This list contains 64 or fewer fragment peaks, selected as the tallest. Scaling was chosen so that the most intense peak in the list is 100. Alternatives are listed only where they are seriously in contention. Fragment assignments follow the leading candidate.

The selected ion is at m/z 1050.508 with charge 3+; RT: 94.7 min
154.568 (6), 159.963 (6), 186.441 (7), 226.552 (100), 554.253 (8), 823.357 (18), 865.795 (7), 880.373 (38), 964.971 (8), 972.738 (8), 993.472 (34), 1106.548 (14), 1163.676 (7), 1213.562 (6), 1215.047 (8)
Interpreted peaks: y4 = 554.253, y7 = 823.357, y8 = 880.373, y9 = 993.472, y10 = 1106.548
Proposed peptide: TDINGIAHFPAIDTGEYEVIIGGPDSYER
Confidence: uncertain
Other contenders: -
Observed mass: 3148.502 Da

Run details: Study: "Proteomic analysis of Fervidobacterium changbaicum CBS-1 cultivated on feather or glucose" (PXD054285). This sample is of Fervidobacterium changbaicum origin. The sample: strain: CBS-1; genome: CP026721. The proteins had been digested by trypsin. Instrument = Orbitrap Exploris 480.